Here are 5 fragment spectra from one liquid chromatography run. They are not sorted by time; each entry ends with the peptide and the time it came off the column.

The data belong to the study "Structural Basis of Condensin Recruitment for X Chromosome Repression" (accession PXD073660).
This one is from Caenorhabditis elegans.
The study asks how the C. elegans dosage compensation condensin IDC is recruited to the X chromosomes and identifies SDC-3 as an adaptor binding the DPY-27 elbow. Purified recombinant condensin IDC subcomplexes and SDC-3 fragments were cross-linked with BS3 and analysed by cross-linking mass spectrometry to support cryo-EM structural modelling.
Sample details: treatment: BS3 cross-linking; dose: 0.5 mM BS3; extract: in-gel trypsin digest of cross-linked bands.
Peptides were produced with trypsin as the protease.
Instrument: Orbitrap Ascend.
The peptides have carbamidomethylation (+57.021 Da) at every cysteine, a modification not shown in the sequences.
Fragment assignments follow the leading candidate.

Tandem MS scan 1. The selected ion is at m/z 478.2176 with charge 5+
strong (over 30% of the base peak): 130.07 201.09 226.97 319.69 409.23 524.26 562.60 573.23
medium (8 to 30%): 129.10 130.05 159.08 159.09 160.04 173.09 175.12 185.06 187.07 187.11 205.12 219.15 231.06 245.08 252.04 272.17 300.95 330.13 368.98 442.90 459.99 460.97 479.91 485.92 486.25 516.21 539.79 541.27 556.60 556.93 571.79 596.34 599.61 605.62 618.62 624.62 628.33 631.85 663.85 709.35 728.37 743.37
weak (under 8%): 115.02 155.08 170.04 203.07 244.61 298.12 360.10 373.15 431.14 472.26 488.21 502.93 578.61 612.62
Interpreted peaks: 159.08 is GE-CO internal; 159.09 is Imm-W; 173.09 is a2; 175.12 is y1; 187.07 is GE internal; 201.09 is b2; 203.07 is DD-CO internal; 205.12 is y3++; 231.06 is DD internal; 245.08 is ED internal; 272.17 is y2; 319.69 is y5++; 330.13 is b3; 360.10 is EDD internal; 373.15 is EWG internal; 409.23 is y3; 431.14 is DDEA internal; 442.90 is y11+++; 485.92 is y12+++; 486.25 is y12+++ isotope; 488.21 is a4; 516.21 is b4; 524.26 is y13+++; 539.79 is y9-CH4SO++; 562.60 is y14+++; 571.79 is y9++; 573.23 is b5; 596.34 is y10-CH4SO++; 605.62 is y15+++; 624.62 is y16+++; 628.33 is y10++; 631.85 is y11-CH4SO++; 663.85 is y11++; 728.37 is y12++
Top candidate: AEEWGEDDEAIM[Oxidation]KNDTKHPR
Probability correct: 0.99
Competing matches: none found
Eluted at 26.7 min

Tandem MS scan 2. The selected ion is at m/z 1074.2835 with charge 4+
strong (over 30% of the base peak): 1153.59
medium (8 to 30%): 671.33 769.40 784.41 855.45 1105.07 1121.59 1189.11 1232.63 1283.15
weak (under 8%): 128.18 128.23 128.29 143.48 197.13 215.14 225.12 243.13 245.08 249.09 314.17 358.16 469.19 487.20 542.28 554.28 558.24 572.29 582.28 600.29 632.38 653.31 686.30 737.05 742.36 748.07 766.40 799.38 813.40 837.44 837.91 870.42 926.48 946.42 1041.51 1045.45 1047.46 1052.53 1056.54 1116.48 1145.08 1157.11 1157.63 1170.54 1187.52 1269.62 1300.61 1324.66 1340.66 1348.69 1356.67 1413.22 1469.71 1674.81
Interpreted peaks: 215.14 is a2; 225.12 is b2-H2O; 243.13 is b2; 245.08 is ED internal; 249.09 is M[Oxidation]T internal; 314.17 is AEL internal; 358.16 is LED internal; 469.19 is b4-H2O; 487.20 is b4; 572.29 is a5; 582.28 is b5-H2O; 600.29 is b5; 632.38 is PPPQLV internal; 653.31 is b6-H2O; 671.33 is b6; 737.05 is y20+++; 766.40 is b7-H2O; 769.40 is y21+++; 784.41 is b7; 837.44 is b8-H2O; 837.91 is y15++; 855.45 is b8; 926.48 is b9; 1041.51 is b10; 1056.54 is y19++; 1105.07 is y20++; 1121.59 is y21-CH4SO++; 1145.08 is y21-NH3++; 1153.59 is y21++; 1157.11 is y22-CH4SO++; 1170.54 is b11; 1189.11 is y22++; 1232.63 is y23++; 1269.62 is b12; 1283.15 is y24++; 1340.66 is b13; 1356.67 is y25++; 1413.22 is y26++; 1469.71 is b14; 1674.81 is y15
Top candidate: ELEDIALAADEVAELM[Oxidation]TSAPPPQLVGPSAEM[Oxidation]REEIQNIGK
Probability correct: 0.98
Competing matches: none found
Eluted at 65.3 min

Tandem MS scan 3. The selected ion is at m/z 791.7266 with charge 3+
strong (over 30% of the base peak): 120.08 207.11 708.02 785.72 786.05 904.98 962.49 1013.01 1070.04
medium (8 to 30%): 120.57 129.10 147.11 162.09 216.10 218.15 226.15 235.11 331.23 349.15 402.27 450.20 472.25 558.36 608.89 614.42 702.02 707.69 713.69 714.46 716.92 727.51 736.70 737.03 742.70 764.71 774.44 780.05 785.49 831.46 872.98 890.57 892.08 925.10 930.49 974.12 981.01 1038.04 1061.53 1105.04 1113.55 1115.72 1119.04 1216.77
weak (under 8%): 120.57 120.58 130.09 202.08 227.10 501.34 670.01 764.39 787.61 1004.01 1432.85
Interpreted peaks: 120.08 is Imm-F; 129.10 is y1-H2O; 130.09 is y1-NH3; 147.11 is y1; 202.08 is SN internal; 207.11 is a2; 216.10 is NT internal; 218.15 is y2; 226.15 is PK internal; 235.11 is b2; 331.23 is y3; 349.15 is b3; 402.27 is y4; 450.20 is b4; 501.34 is y5; 558.36 is y10++; 608.89 is y11++; 614.42 is y6; 713.69 is y19+++; 714.46 is PKYLLV internal; 716.92 is y13++; 727.51 is y7; 742.70 is y20+++; 774.44 is y14++; 785.72 is parent-H2O+++; 786.05 is parent-NH3+++; 831.46 is y15++; 872.98 is y16-CH4SO++; 890.57 is y8; 904.98 is y16++; 930.49 is y17-CH4SO++; 962.49 is y17++; 981.01 is y18-CH4SO++; 1004.01 is y18-H2O++; 1013.01 is y18++; 1038.04 is y19-CH4SO++; 1061.53 is y19-NH3++; 1070.04 is y19++; 1113.55 is y20++; 1115.72 is y10; 1216.77 is y11
Top candidate: FSNTDM[Oxidation]NDSETPKYLLVALAK
Probability correct: 0.99
Competing matches: none found
Eluted at 57.9 min

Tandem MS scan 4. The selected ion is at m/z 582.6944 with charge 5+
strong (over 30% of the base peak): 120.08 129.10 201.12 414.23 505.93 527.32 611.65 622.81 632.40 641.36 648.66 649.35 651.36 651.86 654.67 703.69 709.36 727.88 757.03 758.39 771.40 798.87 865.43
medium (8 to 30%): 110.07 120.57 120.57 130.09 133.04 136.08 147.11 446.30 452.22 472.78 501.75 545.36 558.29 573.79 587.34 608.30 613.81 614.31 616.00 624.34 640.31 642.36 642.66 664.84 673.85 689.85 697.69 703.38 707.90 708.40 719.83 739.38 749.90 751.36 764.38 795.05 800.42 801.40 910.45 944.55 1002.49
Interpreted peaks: 110.07 is Imm-H; 120.08 is Imm-F; 129.10 is y1-H2O; 130.09 is y1-NH3; 133.04 is Imm-C(cam); 136.08 is Imm-Y; 147.11 is y1; 414.23 is b4; 501.75 is y8++; 527.32 is b5; 558.29 is y9++; 611.65 is y15+++; 613.81 is y10-H2O++; 614.31 is y10-H2O++ isotope; 622.81 is y10++; 624.34 is b6-NH3; 641.36 is b6; 654.67 is y16+++; 703.69 is y17+++; 719.83 is b12-NH3++; 727.88 is y12++; 757.03 is y18+++; 764.38 is y6; 771.40 is y13++; 795.05 is y19+++; 801.40 is b7; 865.43 is y7; 1002.49 is y8
Top candidate: KVGELNCFEYKSPLEIHTIEDM[Oxidation]IK
Probability correct: 0.99
Competing matches: none found
Eluted at 57.2 min

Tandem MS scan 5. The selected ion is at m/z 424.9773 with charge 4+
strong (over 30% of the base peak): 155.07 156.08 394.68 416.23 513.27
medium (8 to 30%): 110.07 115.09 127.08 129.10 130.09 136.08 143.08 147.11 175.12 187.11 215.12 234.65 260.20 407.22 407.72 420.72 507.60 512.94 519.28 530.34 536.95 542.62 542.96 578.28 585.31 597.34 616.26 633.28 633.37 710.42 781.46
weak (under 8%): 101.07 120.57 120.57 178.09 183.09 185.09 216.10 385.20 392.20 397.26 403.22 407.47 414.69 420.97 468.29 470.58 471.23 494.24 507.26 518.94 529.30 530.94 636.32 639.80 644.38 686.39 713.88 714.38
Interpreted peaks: 101.07 is Imm-Q; 110.07 is Imm-H; 115.09 is a2; 129.10 is y1-H2O; 130.09 is y1-NH3; 143.08 is b2; 147.11 is y1; 234.65 is y4++; 260.20 is y2; 397.26 is y3; 407.22 is y14++++; 407.47 is y14++++ isotope; 407.72 is y14++++ 2nd isotope; 420.72 is parent-NH3++++; 420.97 is parent-NH3++++ isotope; 468.29 is y4; 494.24 is b9++; 518.94 is y13+++; 519.28 is y13+++ isotope; 542.62 is y14+++; 542.96 is y14+++ isotope; 585.31 is y10++; 597.34 is y5; 710.42 is y6; 713.88 is y12++; 714.38 is y12++ isotope; 781.46 is y7
Top candidate: AAQEKHNHALEAHLK
Probability correct: 0.99
Competing matches: none found
Eluted at 15.2 min